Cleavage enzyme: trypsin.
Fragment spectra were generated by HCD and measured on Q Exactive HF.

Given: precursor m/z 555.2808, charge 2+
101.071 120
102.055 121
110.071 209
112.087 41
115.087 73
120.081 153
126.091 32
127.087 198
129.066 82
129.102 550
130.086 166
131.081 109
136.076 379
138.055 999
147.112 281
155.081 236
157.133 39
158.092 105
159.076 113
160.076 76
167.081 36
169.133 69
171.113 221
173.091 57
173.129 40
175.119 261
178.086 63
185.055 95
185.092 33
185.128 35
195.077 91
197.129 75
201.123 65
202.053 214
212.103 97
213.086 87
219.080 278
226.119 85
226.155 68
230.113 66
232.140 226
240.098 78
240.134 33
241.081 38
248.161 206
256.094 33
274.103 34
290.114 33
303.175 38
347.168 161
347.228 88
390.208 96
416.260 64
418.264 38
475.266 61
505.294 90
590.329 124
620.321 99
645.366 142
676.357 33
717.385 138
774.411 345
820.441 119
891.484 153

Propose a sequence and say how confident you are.
AM(ox)ASIN(deam)SAVTK (almost certain)

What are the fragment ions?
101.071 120 unassigned
102.055 121 unassigned
110.071 209 unassigned
112.087 41 unassigned
115.087 73 unassigned
120.081 153 unassigned
126.091 32 unassigned
127.087 198 unassigned
129.066 82 unassigned
129.102 550 y1-H2O
130.086 166 y1-NH3
131.081 109 unassigned
136.076 379 unassigned
138.055 999 unassigned
147.112 281 y1
155.081 236 b2-CH4SO
157.133 39 unassigned
158.092 105 unassigned
159.076 113 unassigned
160.076 76 unassigned
167.081 36 unassigned
169.133 69 unassigned
171.113 221 unassigned
173.091 57 unassigned
173.129 40 unassigned
175.119 261 unassigned
178.086 63 unassigned
185.055 95 unassigned
185.092 33 unassigned
185.128 35 unassigned
195.077 91 unassigned
197.129 75 unassigned
201.123 65 unassigned
202.053 214 unassigned
212.103 97 unassigned
213.086 87 unassigned
219.080 278 b2
226.119 85 b3-CH4SO
226.155 68 unassigned
230.113 66 unassigned
232.140 226 unassigned
240.098 78 unassigned
240.134 33 unassigned
241.081 38 unassigned
248.161 206 y2
256.094 33 unassigned
274.103 34 unassigned
290.114 33 b3
303.175 38 unassigned
347.168 161 unassigned
347.228 88 y3
390.208 96 unassigned
416.260 64 unassigned
418.264 38 y4
475.266 61 unassigned
505.294 90 y5
590.329 124 unassigned
620.321 99 y6
645.366 142 unassigned
676.357 33 unassigned
717.385 138 unassigned
774.411 345 unassigned
820.441 119 y8
891.484 153 y9

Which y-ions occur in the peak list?
y1, y2, y3, y4, y5, y6, y8 and y9.

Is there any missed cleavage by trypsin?
Zero missed sites.

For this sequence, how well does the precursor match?
Computed m/z 555.2790, giving +3.3 ppm error.